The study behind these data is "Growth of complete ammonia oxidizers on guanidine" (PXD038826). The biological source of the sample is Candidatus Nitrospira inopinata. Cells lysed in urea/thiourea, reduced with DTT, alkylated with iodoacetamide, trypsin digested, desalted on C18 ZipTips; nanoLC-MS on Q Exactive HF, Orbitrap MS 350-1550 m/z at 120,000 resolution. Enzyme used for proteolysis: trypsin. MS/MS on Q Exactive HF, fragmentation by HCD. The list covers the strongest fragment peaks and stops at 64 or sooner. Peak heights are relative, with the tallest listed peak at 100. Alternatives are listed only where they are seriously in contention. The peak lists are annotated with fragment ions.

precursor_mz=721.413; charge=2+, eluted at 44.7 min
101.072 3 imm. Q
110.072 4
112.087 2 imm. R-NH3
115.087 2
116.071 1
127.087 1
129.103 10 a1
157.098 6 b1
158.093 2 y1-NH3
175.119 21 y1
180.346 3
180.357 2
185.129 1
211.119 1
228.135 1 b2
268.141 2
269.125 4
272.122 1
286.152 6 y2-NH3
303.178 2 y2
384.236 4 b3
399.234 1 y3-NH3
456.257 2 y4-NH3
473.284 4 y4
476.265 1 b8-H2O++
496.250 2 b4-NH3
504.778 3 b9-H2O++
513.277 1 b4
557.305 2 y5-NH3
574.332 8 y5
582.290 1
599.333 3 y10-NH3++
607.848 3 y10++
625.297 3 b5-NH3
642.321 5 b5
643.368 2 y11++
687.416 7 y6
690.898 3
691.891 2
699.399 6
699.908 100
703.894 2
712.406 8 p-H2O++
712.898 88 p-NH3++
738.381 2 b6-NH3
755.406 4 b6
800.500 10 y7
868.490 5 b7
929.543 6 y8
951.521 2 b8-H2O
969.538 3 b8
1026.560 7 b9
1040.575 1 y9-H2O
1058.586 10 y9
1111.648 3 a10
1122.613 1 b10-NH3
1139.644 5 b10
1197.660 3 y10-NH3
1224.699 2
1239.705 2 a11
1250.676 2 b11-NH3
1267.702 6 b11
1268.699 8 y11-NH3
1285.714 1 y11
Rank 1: (+43.01)-IAREELLTGLQR - probable, 85%; alternatively something else - unlikely, 15%
Modified residues: carbamylation on the N-terminus
Theoretical neutral mass: 1440.8049 Da
Matched intensity: 67%
From protein: Beta sliding clamp (dnaN, A0A0S4KQC7)
Position in protein: 7-18
Species: Candidatus Nitrospira